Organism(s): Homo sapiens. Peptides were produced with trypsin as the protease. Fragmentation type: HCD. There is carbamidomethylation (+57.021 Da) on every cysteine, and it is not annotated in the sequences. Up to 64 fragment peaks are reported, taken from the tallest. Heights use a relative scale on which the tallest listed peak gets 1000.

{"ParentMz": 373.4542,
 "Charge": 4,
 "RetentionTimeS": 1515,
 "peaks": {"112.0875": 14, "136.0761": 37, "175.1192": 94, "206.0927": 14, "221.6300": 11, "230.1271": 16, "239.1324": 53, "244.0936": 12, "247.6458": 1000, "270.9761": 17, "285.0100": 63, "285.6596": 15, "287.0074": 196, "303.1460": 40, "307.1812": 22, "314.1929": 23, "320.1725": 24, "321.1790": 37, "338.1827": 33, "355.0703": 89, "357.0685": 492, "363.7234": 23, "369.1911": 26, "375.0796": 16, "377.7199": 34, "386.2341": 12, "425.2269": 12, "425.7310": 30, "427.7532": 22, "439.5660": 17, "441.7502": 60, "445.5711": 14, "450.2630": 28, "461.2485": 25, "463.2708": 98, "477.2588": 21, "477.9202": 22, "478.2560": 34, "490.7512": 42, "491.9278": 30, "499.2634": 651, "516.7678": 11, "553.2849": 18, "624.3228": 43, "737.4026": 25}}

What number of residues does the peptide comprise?
Peptide length = 11 residues.

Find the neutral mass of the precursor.
The value is 1489.788 Da, the product of (m/z − 1.00728) and 4.

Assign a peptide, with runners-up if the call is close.
RREQALQDYRR (0.99)

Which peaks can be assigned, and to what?
112.09 [imm R-NH3], 136.08 [imm Y], 175.12 [y1+], 221.63 [b3++], 239.13 [y3-NH3++], 244.09 [int QD], 247.65 [y3++], 285.66 [b4++], 314.19 [y2-NH3+], 320.17 [int YR], 321.18 [b5++], 369.19 [y5++], 377.72 [b6++], 425.23 [b3-NH3+], 425.73 [y6++], 439.57 [b10+++], 441.75 [b7++], 445.57 [y10+++], 461.25 [y7++], 477.26 [y3-NH3+], 490.75 [b8-NH3++], 499.26 [b8++], 516.77 [y8-NH3++], 553.28 [b4-NH3+], 624.32 [b5-NH3+], 737.40 [b6-NH3+]

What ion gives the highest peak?
Peak m/z 247.6458 -> y3++: the last 3 residues (YRR), charge 2+.

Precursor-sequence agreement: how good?
theoretical_mz=373.4538; error=+1.0 ppm.

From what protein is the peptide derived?
Bridging integrator 3 (BIN3, Q9NQY0), residues 127 to 137.

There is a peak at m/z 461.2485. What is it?
Ion: y7++. m/z: 461.2485. Corresponds to the last 7 residues (ALQDYRR), charge 2+.